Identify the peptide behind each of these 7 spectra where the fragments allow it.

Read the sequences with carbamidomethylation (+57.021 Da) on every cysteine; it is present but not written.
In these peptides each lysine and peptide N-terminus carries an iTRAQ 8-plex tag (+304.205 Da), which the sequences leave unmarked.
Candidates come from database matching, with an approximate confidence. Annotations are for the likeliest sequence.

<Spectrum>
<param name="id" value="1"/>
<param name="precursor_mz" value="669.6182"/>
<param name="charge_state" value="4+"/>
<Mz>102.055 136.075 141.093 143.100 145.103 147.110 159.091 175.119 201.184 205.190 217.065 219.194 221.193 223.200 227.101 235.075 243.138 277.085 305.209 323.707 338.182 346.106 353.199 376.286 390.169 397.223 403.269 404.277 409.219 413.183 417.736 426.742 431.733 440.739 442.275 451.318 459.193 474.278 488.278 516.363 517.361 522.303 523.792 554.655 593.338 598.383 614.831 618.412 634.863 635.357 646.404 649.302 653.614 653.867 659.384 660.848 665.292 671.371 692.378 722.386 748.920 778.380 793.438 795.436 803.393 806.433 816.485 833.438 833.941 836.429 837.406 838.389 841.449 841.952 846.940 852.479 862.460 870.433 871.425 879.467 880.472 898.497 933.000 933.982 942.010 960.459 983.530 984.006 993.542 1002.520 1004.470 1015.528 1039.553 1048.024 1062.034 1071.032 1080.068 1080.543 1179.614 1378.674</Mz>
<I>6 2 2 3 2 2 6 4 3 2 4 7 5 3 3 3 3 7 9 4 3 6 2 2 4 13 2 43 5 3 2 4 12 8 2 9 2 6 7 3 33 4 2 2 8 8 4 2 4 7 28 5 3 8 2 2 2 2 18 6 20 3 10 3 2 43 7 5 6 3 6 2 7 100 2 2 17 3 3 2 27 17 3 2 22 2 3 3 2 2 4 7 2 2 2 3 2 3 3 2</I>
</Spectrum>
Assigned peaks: {"175.119": "y1 +R", "338.182": "y2 +Y", "409.219": "y3 +A", "522.303": "y4 +L", "593.338": "y5 +A", "722.386": "y6 +E", "837.406": "y7 +N[+0.9840]", "635.357": "y8^2 +K", "692.378": "y9^2 +N", "748.920": "y10^2 +L", "806.433": "y11^2 +D", "841.952": "y12^2 +A", "898.497": "y13^2 +L", "942.010": "y14^2 +S", "1015.528": "y15^2 +M[+15.9949]", "404.277": "b1 +V", "517.361": "b2 +I", "646.404": "b3 +E", "793.438": "b4 +M[+15.9949]", "880.472": "b5 +S", "993.542": "b6 +L", "1179.614": "b8 +AD", "833.438": "y12-NH3^2", "933.000": "y14-H2O^2", "983.530": "y15-CH4SO^2", "1071.032": "y16-H2O^2", "862.460": "b5-H2O", "376.286": "a1", "618.412": "a3", "852.479": "a5", "653.614": "precursor-CH4SO^4", "217.065": "internal M[+15.9949]S-H2O", "235.075": "internal M[+15.9949]S", "277.085": "internal EM[+15.9949]", "390.169": "internal IEM[+15.9949]", "102.055": "imm. E", "136.075": "imm. Y", "305.209": "whole tag", "653.867": "precursor-CH4SO^4 iso1", "833.941": "y12-NH3^2 iso1"}
Candidates, best first:
1) VIEM[+15.9949]SLADLNKN[+0.9840]EALAYR	0.80
2) VIEM[+15.9949]SLADLN[+0.9840]KNEALAYR	0.15
Too few site-determining ions to place the modification firmly.

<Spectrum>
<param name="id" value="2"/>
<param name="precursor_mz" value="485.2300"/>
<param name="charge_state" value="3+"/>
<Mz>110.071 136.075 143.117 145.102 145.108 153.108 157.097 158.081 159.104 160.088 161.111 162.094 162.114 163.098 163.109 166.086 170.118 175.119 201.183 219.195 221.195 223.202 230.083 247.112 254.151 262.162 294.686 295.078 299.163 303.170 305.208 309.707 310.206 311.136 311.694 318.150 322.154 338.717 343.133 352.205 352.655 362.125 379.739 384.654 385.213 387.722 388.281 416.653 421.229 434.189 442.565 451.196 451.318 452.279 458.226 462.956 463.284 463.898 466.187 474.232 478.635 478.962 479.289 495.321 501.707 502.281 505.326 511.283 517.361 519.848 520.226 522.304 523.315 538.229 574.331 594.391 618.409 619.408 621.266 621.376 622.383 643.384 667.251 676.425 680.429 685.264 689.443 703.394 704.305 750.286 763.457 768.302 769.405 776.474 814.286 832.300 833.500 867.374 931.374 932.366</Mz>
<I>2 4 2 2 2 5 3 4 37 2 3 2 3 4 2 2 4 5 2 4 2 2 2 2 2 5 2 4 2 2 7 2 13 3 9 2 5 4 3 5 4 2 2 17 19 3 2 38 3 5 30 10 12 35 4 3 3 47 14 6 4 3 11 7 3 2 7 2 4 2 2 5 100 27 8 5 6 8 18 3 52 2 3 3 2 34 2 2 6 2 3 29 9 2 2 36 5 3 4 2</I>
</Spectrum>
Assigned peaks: {"175.119": "y1 +R", "322.154": "y2 +M[+15.9949]", "451.196": "y3 +E", "538.229": "y4 +S", "832.300": "y6 +MM[+31.9898]", "416.653": "y6^2", "931.374": "y7 +V", "466.187": "y7^2", "501.707": "y8^2 +A", "452.279": "b1 +F", "523.315": "b2 +A", "622.383": "b3 +V", "474.232": "y4-CH4SO", "768.302": "y6-CH4SO", "814.286": "y6-H2O", "384.654": "y6-CH4SO^2", "867.374": "y7-CH4SO", "434.189": "y7-CH4SO^2", "495.321": "a2", "594.391": "a3", "463.898": "precursor-CH4SO^3", "295.078": "internal MM[+31.9898]"}
Candidates, best first:
1) FAVMM[+31.9898]SEM[+15.9949]R	0.60
2) FAVM[+31.9898]MSEM[+15.9949]R	0.30
Too few site-determining ions to place the modification firmly.

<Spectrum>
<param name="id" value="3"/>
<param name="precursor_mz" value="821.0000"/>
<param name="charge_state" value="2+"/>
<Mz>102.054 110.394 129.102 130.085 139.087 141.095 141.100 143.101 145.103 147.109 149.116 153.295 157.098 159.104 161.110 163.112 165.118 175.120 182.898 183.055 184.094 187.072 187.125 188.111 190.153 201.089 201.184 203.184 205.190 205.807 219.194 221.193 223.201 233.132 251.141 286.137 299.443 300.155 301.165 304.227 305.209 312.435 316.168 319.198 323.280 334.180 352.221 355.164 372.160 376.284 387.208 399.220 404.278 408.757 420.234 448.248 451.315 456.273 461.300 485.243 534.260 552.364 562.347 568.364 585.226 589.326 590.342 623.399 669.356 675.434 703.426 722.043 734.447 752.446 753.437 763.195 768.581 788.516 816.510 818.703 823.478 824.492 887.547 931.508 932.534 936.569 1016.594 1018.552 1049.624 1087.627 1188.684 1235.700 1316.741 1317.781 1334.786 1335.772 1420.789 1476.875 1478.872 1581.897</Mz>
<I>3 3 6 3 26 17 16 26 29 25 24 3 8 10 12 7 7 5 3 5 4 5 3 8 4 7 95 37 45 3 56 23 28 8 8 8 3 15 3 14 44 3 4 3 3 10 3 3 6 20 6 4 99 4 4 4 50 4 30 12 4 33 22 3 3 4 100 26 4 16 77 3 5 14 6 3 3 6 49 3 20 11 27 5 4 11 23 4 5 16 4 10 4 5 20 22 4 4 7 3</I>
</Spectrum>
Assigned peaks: {"451.315": "y1 +K", "552.364": "y2 +T", "623.399": "y3 +A", "752.446": "y4 +E", "823.478": "y5 +A", "936.569": "y6 +L", "1235.700": "y9 +GEL", "404.278": "b1 +V", "461.300": "b2 +G", "590.342": "b3 +E", "703.426": "b4 +L", "816.510": "b5 +L", "887.547": "b6 +A", "1016.594": "b7 +E", "1087.627": "b8 +A", "1188.684": "b9 +T", "376.284": "a1", "562.347": "a3", "675.434": "a4", "788.516": "a5", "187.072": "internal GE", "300.155": "internal GEL", "102.054": "imm. E", "305.209": "whole tag"}
Candidates, best first:
1) VGELLAEATK isolated at M+2	0.99

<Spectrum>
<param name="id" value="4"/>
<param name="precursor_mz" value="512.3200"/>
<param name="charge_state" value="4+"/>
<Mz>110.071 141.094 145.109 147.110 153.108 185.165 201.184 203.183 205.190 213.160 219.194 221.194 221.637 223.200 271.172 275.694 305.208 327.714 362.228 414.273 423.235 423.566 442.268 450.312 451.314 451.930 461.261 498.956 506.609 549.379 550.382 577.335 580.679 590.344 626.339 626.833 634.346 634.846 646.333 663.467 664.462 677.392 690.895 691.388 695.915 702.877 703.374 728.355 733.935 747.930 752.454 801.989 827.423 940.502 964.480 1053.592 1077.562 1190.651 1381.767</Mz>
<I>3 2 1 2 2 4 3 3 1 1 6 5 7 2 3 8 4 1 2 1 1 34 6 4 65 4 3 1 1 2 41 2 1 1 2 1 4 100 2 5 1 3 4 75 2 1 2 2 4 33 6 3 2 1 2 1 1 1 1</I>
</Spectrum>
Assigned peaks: {"451.314": "y1 +K", "550.382": "y2 +V", "275.694": "y2^2", "663.467": "y3 +L", "695.915": "y9^2", "752.454": "y10^2 +L", "801.989": "y11^2 +V", "442.268": "b1 +H", "221.637": "b1^2", "271.172": "b2^2 +V", "327.714": "b3^2 +L", "577.335": "b7^2", "634.846": "b8^2 +D", "423.566": "b8^3", "1381.767": "b9 +I", "691.388": "b9^2", "461.261": "b9^3", "747.930": "b10^2 +L", "498.956": "b10^3", "626.339": "b8-NH3^2", "414.273": "a1", "185.165": "internal VL-CO", "213.160": "internal VL", "110.071": "imm. H"}
Candidates, best first:
1) HVLIRDDDILVK isolated at M+2	0.99

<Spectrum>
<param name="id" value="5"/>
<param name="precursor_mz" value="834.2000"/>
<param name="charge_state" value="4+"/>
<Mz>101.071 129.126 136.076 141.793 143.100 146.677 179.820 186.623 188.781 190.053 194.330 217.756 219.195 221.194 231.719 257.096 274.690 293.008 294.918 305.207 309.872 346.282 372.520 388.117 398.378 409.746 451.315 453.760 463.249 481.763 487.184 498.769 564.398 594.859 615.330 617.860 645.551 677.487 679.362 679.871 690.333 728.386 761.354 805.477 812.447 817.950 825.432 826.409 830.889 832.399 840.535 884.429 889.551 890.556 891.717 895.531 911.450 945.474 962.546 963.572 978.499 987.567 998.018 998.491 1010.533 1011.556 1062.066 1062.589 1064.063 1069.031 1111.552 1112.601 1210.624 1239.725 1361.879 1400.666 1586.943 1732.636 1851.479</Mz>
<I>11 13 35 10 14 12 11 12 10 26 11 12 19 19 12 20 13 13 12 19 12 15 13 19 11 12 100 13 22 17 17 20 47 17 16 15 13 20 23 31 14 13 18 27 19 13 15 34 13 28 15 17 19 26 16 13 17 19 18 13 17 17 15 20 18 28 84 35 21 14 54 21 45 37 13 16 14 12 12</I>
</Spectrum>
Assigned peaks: {"451.315": "y1 +K", "564.398": "y2 +L", "677.487": "y3 +L", "840.535": "y4 +Y", "1239.725": "y8", "1062.066": "y17^2", "826.409": "b4", "1111.552": "b7 +VAD", "1210.624": "b8 +V", "978.499": "b6-H2O", "101.071": "imm. Q", "136.076": "imm. Y"}
Candidates, best first:
1) YTEQVADVPAGNTCALVGVDQYLLK isolated at M+1	0.85

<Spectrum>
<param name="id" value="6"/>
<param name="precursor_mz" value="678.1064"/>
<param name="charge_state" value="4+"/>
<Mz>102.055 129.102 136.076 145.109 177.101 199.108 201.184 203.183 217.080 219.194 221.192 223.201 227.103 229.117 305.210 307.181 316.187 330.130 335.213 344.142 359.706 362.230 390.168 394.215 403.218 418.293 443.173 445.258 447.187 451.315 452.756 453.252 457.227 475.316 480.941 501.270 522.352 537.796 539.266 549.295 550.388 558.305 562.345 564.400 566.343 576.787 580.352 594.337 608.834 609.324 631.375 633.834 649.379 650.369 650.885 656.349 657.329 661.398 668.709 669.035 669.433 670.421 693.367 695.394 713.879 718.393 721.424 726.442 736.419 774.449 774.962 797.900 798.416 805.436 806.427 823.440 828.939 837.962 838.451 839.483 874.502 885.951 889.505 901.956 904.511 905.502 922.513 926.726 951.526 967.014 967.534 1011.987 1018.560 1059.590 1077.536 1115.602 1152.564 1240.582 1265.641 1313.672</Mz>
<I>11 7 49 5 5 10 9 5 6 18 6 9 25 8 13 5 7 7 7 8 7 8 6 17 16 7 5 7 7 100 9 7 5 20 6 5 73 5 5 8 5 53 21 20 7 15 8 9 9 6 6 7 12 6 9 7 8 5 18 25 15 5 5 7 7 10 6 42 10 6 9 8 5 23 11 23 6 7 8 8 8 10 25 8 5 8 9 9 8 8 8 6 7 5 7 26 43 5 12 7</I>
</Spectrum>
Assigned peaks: {"451.315": "y1 +K", "522.352": "y2 +A", "669.433": "y3 +F", "335.213": "y3^2", "726.442": "y4 +G", "889.505": "y5 +Y", "445.258": "y5^2", "1018.560": "y6 +Q[+0.9840]", "1115.602": "y7 +P", "558.305": "y7^2", "608.834": "y8^2 +T", "362.230": "b1 +G", "475.316": "b2 +L", "562.345": "b3 +S", "649.379": "b4 +S", "736.419": "b5 +S", "823.440": "b6 +S", "922.513": "b7 +V", "1152.564": "b9 +DD", "1265.641": "b10 +I", "501.270": "y6-NH3^2", "1313.672": "y9-H2O", "657.329": "y9-H2O^2", "713.879": "y10-H2O^2", "885.951": "y13-NH3^2", "631.375": "b4-H2O", "718.393": "b5-H2O", "805.436": "b6-H2O", "904.511": "b7-H2O", "199.108": "internal TP", "217.080": "internal DT", "227.103": "internal PQ[+0.9840]", "229.117": "internal DI", "330.130": "internal VDD", "344.142": "internal DDI", "443.173": "internal DTPQ[+0.9840]", "447.187": "internal PQ[+0.9840]YG", "457.227": "internal DDIL", "136.076": "imm. Y", "305.210": "whole tag"}
Candidates, best first:
1) GLSSSSVDDILDTPQ[+0.9840]YGFAK	0.98

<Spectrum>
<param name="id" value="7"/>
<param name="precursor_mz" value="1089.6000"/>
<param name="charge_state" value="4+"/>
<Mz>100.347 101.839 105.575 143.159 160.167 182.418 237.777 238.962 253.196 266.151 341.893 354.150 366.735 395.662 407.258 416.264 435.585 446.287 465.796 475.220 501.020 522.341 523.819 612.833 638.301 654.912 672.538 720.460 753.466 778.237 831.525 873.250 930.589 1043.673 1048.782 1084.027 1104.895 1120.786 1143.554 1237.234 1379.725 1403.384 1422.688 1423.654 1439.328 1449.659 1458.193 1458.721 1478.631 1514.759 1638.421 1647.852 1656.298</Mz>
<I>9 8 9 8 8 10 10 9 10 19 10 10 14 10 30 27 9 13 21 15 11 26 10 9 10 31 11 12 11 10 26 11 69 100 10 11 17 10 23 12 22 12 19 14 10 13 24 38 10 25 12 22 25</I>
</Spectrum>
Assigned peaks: {"475.220": "y4", "638.301": "y5 +Y", "1143.554": "y9", "1422.688": "y22^2", "1514.759": "y24^2 +LA", "831.525": "b6", "930.589": "b7 +V", "1043.673": "b8 +L", "1647.852": "y27-NH3^2"}
Candidates, best first:
1) VGAVTVVLPSVLASDATIM[+15.9949]KDLATSFYQTLYADNR isolated at M+1	0.60

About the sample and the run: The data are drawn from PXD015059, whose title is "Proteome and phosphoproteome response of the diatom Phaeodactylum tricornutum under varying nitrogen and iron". Sample organism: Phaeodactylum tricornutum. Digestion of the proteins employed trypsin. Recorded on LTQ Orbitrap Velos.